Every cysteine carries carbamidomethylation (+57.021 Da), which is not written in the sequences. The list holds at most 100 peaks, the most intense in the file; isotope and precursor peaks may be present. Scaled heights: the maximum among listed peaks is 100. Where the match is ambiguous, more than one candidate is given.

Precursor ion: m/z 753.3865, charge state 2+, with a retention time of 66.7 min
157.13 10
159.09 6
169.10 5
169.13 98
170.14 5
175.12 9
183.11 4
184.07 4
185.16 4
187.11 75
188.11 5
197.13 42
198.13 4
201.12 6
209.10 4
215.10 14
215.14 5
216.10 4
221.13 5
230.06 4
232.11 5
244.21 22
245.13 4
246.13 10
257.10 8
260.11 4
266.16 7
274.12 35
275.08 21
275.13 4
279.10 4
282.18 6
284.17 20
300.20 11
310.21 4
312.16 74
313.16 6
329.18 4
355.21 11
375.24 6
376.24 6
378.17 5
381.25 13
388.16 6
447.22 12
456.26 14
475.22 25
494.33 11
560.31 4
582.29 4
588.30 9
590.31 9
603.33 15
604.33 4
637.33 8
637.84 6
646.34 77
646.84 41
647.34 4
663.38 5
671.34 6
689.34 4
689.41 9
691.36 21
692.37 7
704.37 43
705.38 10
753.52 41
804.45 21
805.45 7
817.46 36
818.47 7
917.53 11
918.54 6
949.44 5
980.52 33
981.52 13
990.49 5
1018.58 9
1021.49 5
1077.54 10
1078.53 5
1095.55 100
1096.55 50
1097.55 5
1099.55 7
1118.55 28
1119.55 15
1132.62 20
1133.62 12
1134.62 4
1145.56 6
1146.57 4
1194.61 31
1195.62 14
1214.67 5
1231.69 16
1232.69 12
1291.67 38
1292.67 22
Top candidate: DVPVDYLTFTAHK
Chance of being right: 99%
Modified residues: none
Elemental formula: C70H104N16O21
Calculated mass: 1504.7562 Da
Explained intensity: 64%
Cleavages seen: 10 of 12
Species: Entamoeba histolytica
Precursor neutral mass: 1504.758 Da
Assignments:
y(2): 284.17
y(3): 355.21
y(4): 456.26
y(5): 603.33
y(6): 704.37
y(7): 817.46
y(8): 980.52
y(9): 1095.55
y(10): 1194.61
y(11): 1291.67
y(11)(2+): 646.34
b(2): 215.10
b(3): 312.16
y(2)-18: 266.16
y(9)-18: 1077.54
y(11)-18(2+): 637.33
a(2): 187.11
internal-VP-28: 169.13
internal-VP: 197.13
internal-AH: 209.10
internal-LT: 215.14
internal-DY: 279.10
internal-VDY: 378.17
internal-PVDY: 475.22
internal-PVDYL: 588.30
internal-VP-28 isotope: 170.14
a(2) isotope: 188.11
internal-VP isotope: 198.13
b(3) isotope: 313.16
y(5) isotope: 604.33
y(11)-18(2+) isotope: 637.84
y(11)(2+) isotope: 646.84
y(11)(2+) 2nd isotope: 647.34
y(6) isotope: 705.38
y(8) isotope: 981.52
y(9)-18 isotope: 1078.53
y(9) isotope: 1096.55
y(9) 2nd isotope: 1097.55
y(10) isotope: 1195.62
y(11) isotope: 1292.67

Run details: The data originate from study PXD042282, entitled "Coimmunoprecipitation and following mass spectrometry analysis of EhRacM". Species: Entamoeba histolytica HM-1:IMSS. Recorded for this sample: strain: HM-1:IMSS; material: trophozoites; genotype: HA-EhRacM overexpression; treatment: DSP crosslinking; medium: BIS medium; extract: anti-HA co-immunoprecipitation eluate. Protein cleavage by trypsin. These spectra were measured on Orbitrap Fusion Lumos.